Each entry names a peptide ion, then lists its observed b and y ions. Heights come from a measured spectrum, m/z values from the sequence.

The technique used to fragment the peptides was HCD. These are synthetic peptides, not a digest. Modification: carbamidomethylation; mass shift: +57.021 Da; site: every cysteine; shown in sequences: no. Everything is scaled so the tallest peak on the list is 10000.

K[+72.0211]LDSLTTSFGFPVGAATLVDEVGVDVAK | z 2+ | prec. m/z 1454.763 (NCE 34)
(1843.980 : 1385) y(19), (1786.958 : 842) y(18)
(1639.890 : 9932) y(17), (1542.837 : 898) y(16)
(1443.769 : 4868) y(15), (1386.747 : 904) y(14)
(1315.710 : 2299) y(13), (1269.636 : 792) b(11)
(1244.673 : 3284) y(12), (1143.626 : 1917) y(11)
(1122.568 : 759) b(10), (1030.542 : 4600) y(10)
(931.473 : 5854) y(9), (918.478 : 629) b(8)
(883.454 : 939) b(17)^2, (831.446 : 961) b(7)
(820.449 : 711) y(17)^2, (816.446 : 5669) y(8)
(730.398 : 1993) b(6), (687.404 : 4102) y(7)
(629.350 : 1473) b(5), (588.335 : 10000) y(6)
(531.314 : 1099) y(5), (516.266 : 5347) b(4)
(432.245 : 4536) y(4), (429.234 : 9805) b(3)
(317.218 : 2876) y(3), (314.207 : 6836) b(2)
(218.150 : 3682) y(2), (147.113 : 1412) y(1)

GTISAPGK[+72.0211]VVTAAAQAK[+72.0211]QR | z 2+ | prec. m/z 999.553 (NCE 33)
(1726.945 : 418) y(16), (1639.913 : 643) y(15)
(1568.875 : 10000) y(14), (1471.823 : 1322) y(13)
(1414.801 : 829) y(12), (1214.685 : 4697) y(11)
(1115.617 : 6001) y(10), (1016.548 : 5283) y(9)
(915.501 : 2269) y(8), (883.488 : 110) b(9)
(844.464 : 2788) y(7), (820.460 : 238) y(15)^2
(784.941 : 1637) y(14)^2, (784.420 : 152) b(8)
(773.426 : 1506) y(6), (702.389 : 729) y(5)
(574.331 : 793) y(4), (503.294 : 511) y(3)
(430.230 : 421) b(5), (359.193 : 375) b(4)
(303.178 : 318) y(2), (272.160 : 199) b(3)
(175.119 : 658) y(1), (159.076 : 229) b(2)

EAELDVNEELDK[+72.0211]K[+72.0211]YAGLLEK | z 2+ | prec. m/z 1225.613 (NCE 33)
(1793.917 : 2920) y(14), (1550.831 : 2878) y(12)
(993.562 : 2998) y(8), (793.445 : 10000) y(7)
(630.382 : 4744) y(6), (559.345 : 4419) y(5)
(389.239 : 5635) y(3), (330.130 : 3083) b(3)
(276.155 : 2405) y(2), (201.087 : 4299) b(2)
(147.113 : 4072) y(1)